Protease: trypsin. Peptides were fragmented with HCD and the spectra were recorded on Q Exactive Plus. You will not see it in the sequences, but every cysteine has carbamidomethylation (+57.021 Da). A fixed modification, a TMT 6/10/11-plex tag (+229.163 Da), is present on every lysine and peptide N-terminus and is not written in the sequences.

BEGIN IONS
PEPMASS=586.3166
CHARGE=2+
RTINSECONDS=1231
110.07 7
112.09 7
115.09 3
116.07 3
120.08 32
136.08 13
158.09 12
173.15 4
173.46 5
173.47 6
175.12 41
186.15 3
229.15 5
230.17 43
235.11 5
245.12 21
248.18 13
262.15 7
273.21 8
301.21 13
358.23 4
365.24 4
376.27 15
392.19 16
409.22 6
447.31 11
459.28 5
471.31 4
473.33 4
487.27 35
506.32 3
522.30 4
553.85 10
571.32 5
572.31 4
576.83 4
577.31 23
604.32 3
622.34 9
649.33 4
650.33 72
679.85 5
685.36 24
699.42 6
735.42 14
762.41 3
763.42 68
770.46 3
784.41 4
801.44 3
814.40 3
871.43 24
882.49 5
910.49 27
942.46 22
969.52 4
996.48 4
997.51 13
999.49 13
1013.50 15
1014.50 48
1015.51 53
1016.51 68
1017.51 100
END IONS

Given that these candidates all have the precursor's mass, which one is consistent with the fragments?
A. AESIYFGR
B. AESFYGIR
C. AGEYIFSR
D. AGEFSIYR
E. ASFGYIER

C fits best.

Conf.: firm, 99%
Fragment assignments: b4 at 650.33 | b5 at 763.42 | whole tag at 230.17 | y1 at 175.12 | b3 at 487.27 | immonium F at 120.08 | b6 at 910.49 | y5 at 685.36 | y7 at 871.43 | p-H2O++ at 577.31 | y2-NH3 at 245.12 | y3-NH3 at 392.19 | a5 at 735.42 | b1 at 301.21 | immonium Y at 136.08 | b7 at 997.51 | y1-NH3 at 158.09 | a4 at 622.34 | a1 at 273.21 | immonium R-NH3 at 112.09 | y2 at 262.15 | y3 at 409.22 | a3 at 459.28 | int(FS) at 235.11 | a6 at 882.49 | y4 at 522.30 | b2 at 358.23 | a7 at 969.52 | y6 at 814.40